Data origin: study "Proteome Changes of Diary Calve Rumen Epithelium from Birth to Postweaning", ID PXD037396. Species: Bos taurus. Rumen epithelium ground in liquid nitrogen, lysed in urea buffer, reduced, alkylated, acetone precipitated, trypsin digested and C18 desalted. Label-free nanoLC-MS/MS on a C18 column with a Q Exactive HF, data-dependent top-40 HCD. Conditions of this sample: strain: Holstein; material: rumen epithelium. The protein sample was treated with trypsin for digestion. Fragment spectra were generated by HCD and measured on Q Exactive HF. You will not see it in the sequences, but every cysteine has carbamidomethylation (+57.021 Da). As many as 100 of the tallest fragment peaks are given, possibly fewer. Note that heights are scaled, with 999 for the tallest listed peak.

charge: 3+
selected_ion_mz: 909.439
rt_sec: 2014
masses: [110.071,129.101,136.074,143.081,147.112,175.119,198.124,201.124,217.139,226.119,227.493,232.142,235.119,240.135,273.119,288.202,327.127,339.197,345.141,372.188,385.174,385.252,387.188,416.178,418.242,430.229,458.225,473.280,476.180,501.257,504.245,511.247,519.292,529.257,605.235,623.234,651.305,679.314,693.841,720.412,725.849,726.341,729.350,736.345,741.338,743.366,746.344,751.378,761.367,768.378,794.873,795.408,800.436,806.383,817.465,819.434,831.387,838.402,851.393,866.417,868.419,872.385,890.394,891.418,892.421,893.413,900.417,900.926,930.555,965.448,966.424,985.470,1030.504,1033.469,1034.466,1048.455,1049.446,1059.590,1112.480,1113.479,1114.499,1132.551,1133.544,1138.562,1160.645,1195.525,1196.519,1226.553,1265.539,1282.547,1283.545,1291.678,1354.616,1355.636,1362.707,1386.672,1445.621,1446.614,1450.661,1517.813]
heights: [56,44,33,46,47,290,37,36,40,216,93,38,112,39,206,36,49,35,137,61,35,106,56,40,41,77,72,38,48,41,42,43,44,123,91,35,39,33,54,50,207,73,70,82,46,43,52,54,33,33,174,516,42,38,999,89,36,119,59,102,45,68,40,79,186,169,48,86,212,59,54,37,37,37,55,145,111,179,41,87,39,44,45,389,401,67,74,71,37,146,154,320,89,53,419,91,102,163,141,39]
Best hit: RVPVSQPGMADPHQLFDDTSSAQSR
Match confidence: 0.90
Mods: none; Share of listed intensity explained: 15%; Bond coverage: 10 of 24; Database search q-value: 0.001; Protein match: Protein YIF1 (YIF1B, A0A3Q1MRZ8); Taxon: Bos taurus; Neutral mass: 2725.295 Da; Order not shown by the fragments: R1-D11, T19-S21, A22-S24
Identified fragments:
ion	m/z
Imm-H	110.071
y1	175.119
y7	736.345
y13(2+)	746.344
y14(2+)	794.873
y8	851.393
y9	966.424
y10	1113.479
b21(2+)	1133.544
b11	1138.562
y11	1226.553
y12	1354.616
b13-NH3	1355.636